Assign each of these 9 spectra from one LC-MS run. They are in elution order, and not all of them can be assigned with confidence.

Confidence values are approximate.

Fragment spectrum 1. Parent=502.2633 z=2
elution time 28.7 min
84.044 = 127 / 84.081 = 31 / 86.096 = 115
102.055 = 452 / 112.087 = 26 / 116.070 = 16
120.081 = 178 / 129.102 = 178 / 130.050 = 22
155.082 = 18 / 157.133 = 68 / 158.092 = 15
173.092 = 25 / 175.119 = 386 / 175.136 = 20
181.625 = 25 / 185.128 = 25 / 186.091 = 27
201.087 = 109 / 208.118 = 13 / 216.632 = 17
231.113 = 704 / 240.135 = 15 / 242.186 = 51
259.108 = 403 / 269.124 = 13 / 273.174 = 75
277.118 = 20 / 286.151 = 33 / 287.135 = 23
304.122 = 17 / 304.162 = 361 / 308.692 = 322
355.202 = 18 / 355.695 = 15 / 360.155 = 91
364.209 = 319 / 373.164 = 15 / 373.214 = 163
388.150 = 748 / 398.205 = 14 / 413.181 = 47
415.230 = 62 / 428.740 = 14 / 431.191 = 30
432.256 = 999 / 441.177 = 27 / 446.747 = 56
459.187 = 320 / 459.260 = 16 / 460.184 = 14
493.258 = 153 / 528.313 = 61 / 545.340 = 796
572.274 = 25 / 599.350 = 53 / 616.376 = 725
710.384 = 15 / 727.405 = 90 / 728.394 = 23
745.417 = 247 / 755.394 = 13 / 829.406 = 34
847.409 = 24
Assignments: none
Peptide matches: unidentified

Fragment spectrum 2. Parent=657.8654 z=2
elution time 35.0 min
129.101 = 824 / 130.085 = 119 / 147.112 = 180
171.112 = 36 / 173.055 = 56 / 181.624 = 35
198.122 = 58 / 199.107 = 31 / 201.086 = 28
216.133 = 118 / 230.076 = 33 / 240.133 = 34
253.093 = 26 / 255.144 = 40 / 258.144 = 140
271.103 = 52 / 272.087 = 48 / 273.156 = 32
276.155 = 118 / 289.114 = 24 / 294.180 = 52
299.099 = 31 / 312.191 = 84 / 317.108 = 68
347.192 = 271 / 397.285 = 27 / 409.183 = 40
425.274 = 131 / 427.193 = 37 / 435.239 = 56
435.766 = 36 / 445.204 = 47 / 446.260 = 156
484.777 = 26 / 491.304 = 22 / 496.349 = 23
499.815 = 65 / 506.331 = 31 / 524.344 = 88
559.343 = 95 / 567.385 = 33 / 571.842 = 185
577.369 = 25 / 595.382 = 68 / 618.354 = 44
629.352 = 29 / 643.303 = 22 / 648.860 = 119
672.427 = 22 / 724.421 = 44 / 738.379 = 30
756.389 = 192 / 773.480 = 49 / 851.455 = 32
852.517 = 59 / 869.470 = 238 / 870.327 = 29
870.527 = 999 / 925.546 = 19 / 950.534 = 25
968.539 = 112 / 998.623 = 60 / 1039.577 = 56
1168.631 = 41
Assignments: 147.11 -> y1, 276.16 -> y2, 347.19 -> y3, 446.26 -> y4, 559.34 -> y5, 672.43 -> y6, 773.48 -> y7, 870.53 -> y8, 435.77 -> y8²⁺, 998.62 -> y9, 499.82 -> y9²⁺, 571.84 -> y11²⁺, 629.35 -> y12²⁺, 173.06 -> b2, 230.08 -> b3, 317.11 -> b4, 445.20 -> b5, 643.30 -> b7, 756.39 -> b8, 869.47 -> b9, 435.24 -> b9²⁺, 968.54 -> b10, 484.78 -> b10²⁺, 1039.58 -> b11, 129.10 -> y1-H2O, 130.09 -> y1-NH3, 258.14 -> y2-H2O, 852.52 -> y8-H2O, 491.30 -> y9-NH3²⁺, 299.10 -> b4-H2O, 427.19 -> b5-H2O, 738.38 -> b8-H2O, 851.46 -> b9-H2O, 950.53 -> b10-H2O, 289.11 -> a4, 648.86 -> precursor-H2O²⁺, 171.11 -> internal-VA, 198.12 -> internal-SK-H2O, 199.11 -> internal-PT, 201.09 -> internal-AE, 216.13 -> internal-SK, 255.14 -> internal-GSK-H2O, 273.16 -> internal-GSK, 294.18 -> internal-PTI-H2O, 312.19 -> internal-PTI, 425.27 -> internal-PTIL, 524.34 -> internal-PTILV, 595.38 -> internal-PTILVA
Peptide matches:
* GDGSKPTILVAEK (almost certain, 99%)
Monoisotopic mass: 1313.7191 Da | Stretches of unproven order: none

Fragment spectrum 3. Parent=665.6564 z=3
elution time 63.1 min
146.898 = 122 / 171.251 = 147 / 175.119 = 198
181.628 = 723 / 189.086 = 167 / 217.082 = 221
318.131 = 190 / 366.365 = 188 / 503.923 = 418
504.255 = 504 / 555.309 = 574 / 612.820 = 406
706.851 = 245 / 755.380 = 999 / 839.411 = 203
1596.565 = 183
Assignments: 175.12 -> y1, 555.31 -> y10²⁺, 612.82 -> y11²⁺, 706.85 -> y13²⁺, 755.38 -> y14²⁺, 217.08 -> b2, 318.13 -> b3, 189.09 -> a2
Peptide matches:
* SETPAPGMN(+0.98)GAIEVPRPDR (highly likely, 90%)
Monoisotopic mass: 1993.9527 Da | Stretches of unproven order: S1-E2, P4-A5, G7-M8, G10-D18

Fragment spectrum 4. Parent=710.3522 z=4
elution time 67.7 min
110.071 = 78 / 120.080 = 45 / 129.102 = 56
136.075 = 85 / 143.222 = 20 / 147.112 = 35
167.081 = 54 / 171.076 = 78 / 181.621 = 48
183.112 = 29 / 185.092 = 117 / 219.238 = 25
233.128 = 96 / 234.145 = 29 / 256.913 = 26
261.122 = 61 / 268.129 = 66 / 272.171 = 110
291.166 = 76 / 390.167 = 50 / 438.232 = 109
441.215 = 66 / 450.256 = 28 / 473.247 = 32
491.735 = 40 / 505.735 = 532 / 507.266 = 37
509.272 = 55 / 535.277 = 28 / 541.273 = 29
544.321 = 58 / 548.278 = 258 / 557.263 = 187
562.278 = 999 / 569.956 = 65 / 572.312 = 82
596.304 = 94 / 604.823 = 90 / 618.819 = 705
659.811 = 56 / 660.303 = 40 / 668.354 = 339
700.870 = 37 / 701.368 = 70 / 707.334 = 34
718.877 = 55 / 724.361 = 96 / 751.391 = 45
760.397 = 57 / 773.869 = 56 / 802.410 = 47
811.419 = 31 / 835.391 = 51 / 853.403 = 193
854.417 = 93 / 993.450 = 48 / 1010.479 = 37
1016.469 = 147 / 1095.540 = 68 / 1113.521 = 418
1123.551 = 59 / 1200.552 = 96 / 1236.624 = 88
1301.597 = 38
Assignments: 147.11 -> y1, 234.15 -> y2, 291.17 -> y3, 438.23 -> y4, 509.27 -> y5, 596.30 -> y6, 724.36 -> y7, 853.40 -> y8, 1016.47 -> y9, 1113.52 -> y10, 557.26 -> y10²⁺, 1200.55 -> y11, 1301.60 -> y12, 473.25 -> b4, 572.31 -> b5, 441.22 -> b8²⁺, 505.74 -> b9²⁺, 1123.55 -> b10, 562.28 -> b10²⁺, 1236.62 -> b11, 618.82 -> b11²⁺, 668.35 -> b12²⁺, 718.88 -> b13²⁺, 129.10 -> y1-H2O, 707.33 -> y7-NH3, 835.39 -> y8-H2O, 760.40 -> b14-H2O²⁺, 811.42 -> b15-NH3²⁺, 544.32 -> a5, 167.08 -> internal-SP-H2O, 185.09 -> internal-SP, 233.13 -> internal-PY-CO, 261.12 -> internal-PY, 390.17 -> internal-PYE, 110.07 -> imm(H), 120.08 -> imm(F), 136.08 -> imm(Y)
Peptide matches:
* RTTNVHGDELIVTTTSPYEQSAFGSK (almost certain, 99%)
Monoisotopic mass: 2837.3832 Da | Stretches of unproven order: R1-N4, H6-D8

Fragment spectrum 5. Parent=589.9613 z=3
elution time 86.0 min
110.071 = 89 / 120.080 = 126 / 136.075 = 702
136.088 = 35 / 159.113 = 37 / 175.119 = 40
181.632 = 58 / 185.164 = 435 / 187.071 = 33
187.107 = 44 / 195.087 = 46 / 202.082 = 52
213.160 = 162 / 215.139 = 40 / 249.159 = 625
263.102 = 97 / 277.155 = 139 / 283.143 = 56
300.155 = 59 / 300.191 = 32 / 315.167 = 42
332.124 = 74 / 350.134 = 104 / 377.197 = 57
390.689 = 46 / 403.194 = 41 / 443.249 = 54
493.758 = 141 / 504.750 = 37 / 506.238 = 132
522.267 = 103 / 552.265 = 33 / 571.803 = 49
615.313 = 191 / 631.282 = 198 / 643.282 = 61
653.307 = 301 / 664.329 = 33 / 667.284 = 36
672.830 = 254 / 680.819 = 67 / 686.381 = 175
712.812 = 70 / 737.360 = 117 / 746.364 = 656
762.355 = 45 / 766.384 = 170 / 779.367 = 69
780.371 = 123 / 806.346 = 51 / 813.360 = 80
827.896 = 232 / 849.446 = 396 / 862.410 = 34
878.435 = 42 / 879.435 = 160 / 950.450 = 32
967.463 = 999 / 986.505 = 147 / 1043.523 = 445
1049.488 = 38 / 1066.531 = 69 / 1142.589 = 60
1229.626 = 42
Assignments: 443.25 -> y4, 686.38 -> y6, 849.45 -> y7, 986.51 -> y8, 493.76 -> y8²⁺, 1043.52 -> y9, 522.27 -> y9²⁺, 1142.59 -> y10, 571.80 -> y10²⁺, 1229.63 -> y11, 615.31 -> y11²⁺, 672.83 -> y12²⁺, 746.36 -> y13²⁺, 827.90 -> y14²⁺, 552.27 -> y14³⁺, 277.16 -> b2, 213.16 -> y2-H2O, 737.36 -> y13-H2O²⁺, 249.16 -> a2, 159.11 -> internal-SV-CO, 187.11 -> internal-SV, 195.09 -> internal-GH, 263.10 -> internal-FD, 332.12 -> internal-FDS-H2O, 350.13 -> internal-FDS, 110.07 -> imm(H), 120.08 -> imm(F), 136.08 -> imm(Y)
Peptide matches:
* LYFDSVGHYSRPDVL (almost certain, 99%)
Monoisotopic mass: 1766.8628 Da | Stretches of unproven order: S10-R11, P12-L15

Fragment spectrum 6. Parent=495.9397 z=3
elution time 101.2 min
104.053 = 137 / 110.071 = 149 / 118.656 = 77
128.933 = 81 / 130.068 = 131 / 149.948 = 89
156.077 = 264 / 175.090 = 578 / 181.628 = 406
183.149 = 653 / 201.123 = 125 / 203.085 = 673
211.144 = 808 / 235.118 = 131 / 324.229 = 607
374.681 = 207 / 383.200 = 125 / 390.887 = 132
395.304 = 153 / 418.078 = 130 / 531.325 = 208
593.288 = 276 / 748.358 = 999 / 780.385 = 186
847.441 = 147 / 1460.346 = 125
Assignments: 156.08 -> y1, 383.20 -> y3, 748.36 -> y6, 374.68 -> y6²⁺, 390.89 -> y10³⁺, 203.09 -> b2, 175.09 -> a2, 183.15 -> internal-IP-CO, 211.14 -> internal-IP, 235.12 -> internal-PH, 324.23 -> internal-IPL, 593.29 -> internal-PHMNL, 104.05 -> imm(M), 110.07 -> imm(H)
Peptide matches:
* MAIPLLVPHMNLH (highly likely, 85%)
* other (less likely, 15%)
Monoisotopic mass: 1484.7996 Da | Stretches of unproven order: M1-A2, P4-V7, P8-M10, N11-L12

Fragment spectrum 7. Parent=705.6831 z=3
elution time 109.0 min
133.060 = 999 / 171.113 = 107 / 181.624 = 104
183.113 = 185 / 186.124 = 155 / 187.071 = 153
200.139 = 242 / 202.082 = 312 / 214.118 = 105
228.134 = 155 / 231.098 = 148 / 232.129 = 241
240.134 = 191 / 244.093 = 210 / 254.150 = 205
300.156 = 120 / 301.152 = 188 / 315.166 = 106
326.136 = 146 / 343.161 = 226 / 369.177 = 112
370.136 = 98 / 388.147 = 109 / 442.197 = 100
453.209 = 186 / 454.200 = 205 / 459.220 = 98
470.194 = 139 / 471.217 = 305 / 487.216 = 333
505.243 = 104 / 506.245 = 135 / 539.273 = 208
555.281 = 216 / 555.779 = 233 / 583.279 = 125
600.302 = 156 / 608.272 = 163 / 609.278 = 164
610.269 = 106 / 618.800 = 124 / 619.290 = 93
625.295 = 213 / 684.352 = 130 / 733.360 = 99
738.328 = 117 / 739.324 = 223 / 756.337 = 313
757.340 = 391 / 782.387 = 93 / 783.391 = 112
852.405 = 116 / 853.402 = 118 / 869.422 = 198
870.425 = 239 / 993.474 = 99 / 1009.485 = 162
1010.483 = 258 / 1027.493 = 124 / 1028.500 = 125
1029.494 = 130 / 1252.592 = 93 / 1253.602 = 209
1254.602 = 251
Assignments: 133.06 -> y1, 232.13 -> y2, 228.13 -> b2, 343.16 -> b3, 471.22 -> b4, 625.30 -> b6, 756.34 -> b7, 869.42 -> b8, 1027.49 -> b10, 214.12 -> y2-H2O, 326.14 -> b3-NH3, 453.21 -> b4-H2O, 454.20 -> b4-NH3, 608.27 -> b6-NH3, 738.33 -> b7-H2O, 852.41 -> b8-NH3, 1009.49 -> b10-H2O, 1252.59 -> b13-H2O, 1253.60 -> b13-NH3, 200.14 -> a2, 315.17 -> a3, 300.16 -> internal-LGE, 301.15 -> internal-SNV, 388.15 -> internal-GESN, 853.40 -> b8-NH3 iso1, 1028.50 -> b10 iso1, 1029.49 -> b10 iso2, 1254.60 -> b13-NH3 iso1
Peptide matches:
* QVDQPGMIGTVGSILGESNVN (highly likely, 90%)
Monoisotopic mass: 2114.0314 Da | Stretches of unproven order: Q1-V2, P5-G6, G9-T10, V11-N19

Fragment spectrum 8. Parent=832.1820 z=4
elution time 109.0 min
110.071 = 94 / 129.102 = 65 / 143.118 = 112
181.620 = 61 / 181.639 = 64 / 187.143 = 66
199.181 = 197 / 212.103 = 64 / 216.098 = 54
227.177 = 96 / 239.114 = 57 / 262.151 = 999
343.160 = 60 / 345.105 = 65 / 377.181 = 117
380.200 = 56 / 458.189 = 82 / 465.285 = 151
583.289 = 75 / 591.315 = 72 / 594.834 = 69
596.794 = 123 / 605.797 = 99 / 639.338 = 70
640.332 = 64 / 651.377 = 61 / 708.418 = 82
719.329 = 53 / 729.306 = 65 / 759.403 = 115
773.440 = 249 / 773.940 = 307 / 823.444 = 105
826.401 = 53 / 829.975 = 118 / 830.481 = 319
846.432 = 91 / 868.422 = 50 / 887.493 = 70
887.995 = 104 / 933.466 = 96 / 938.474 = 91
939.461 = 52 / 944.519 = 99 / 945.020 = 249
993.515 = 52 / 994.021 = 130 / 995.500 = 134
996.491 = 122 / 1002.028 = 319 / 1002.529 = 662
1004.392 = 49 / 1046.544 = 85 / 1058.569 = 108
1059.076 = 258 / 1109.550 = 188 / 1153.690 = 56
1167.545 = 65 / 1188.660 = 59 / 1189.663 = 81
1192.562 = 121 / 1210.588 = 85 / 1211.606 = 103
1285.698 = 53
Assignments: 262.15 -> y2, 1189.66 -> y11, 708.42 -> y13²⁺, 773.94 -> y14²⁺, 830.48 -> y15²⁺, 888.00 -> y16²⁺, 945.02 -> y17²⁺, 1002.53 -> y18²⁺, 1059.08 -> y19²⁺, 227.18 -> b2, 465.29 -> b4, 823.44 -> b7, 993.52 -> y18-H2O²⁺, 994.02 -> y18-NH3²⁺, 596.79 -> b11-NH3²⁺, 199.18 -> a2, 212.10 -> internal-PN, 216.10 -> internal-NT, 239.11 -> internal-TH, 343.16 -> internal-LDN, 345.11 -> internal-DND, 458.19 -> internal-LDND, 110.07 -> imm(H)
Peptide matches:
* IITHPNFNGNTLDNDIMLIKLSSP(+15.99)ATLNSR (less likely, 20%)
* IITHPNFNGNTLDNDIM(+15.99)LIKLSSPATLNSR (less likely, 15%)
* other (more likely than not, 65%)
The site of the modification is ambiguous.

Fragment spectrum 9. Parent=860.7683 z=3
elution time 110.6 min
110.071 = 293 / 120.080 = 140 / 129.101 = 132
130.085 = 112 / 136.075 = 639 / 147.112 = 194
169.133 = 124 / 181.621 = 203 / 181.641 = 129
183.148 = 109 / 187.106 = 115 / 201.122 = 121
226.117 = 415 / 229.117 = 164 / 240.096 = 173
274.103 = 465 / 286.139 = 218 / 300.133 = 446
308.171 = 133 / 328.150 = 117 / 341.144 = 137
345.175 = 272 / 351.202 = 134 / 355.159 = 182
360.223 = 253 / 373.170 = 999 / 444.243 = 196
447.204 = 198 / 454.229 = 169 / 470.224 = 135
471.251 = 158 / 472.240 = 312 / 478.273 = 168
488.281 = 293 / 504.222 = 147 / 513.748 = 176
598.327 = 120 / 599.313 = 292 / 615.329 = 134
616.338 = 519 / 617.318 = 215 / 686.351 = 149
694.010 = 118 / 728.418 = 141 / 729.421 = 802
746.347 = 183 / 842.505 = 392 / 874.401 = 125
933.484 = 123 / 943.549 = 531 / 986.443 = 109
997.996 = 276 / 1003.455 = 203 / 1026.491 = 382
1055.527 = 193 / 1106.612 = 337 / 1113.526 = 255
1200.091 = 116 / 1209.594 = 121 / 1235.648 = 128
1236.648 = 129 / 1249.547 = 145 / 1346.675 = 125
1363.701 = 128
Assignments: 147.11 -> y1, 360.22 -> y3, 488.28 -> y4, 616.34 -> y5, 729.42 -> y6, 842.51 -> y7, 943.55 -> y8, 1106.61 -> y9, 1235.65 -> y10, 1363.70 -> y11, 187.11 -> b2, 373.17 -> b4, 472.24 -> b5, 129.10 -> y1-H2O, 130.09 -> y1-NH3, 471.25 -> y4-NH3, 599.31 -> y5-NH3, 1346.68 -> y11-NH3, 998.00 -> y16-NH3²⁺, 226.12 -> b3-H2O, 355.16 -> b4-H2O, 454.23 -> b5-H2O, 345.18 -> a4, 444.24 -> a5, 201.12 -> internal-EV-CO, 229.12 -> internal-EV, 274.10 -> internal-SGE, 286.14 -> internal-GEV, 300.13 -> internal-PW(+15.99), 447.20 -> internal-PW(+15.99)F, 504.22 -> internal-PW(+15.99)FG, 746.35 -> internal-PW(+15.99)FGIE, 120.08 -> imm(F), 136.08 -> imm(Y), 1236.65 -> y10 iso1
Peptide matches:
* VSGEVPW(+15.99)FGIEQEYTLLQQNVK (more likely than not, 65%)
* other (less likely, 35%)

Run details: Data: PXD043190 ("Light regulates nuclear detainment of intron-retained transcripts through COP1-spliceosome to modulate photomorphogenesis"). Derived from Arabidopsis thaliana. Experimental condition: genotype: DCS3 overexpression (HA tag); treatment: immunoprecipitation bait DCS3 (HA tag). Protein digestion was performed with trypsin. The instrument was Orbitrap Fusion, and the fragmentation method was HCD.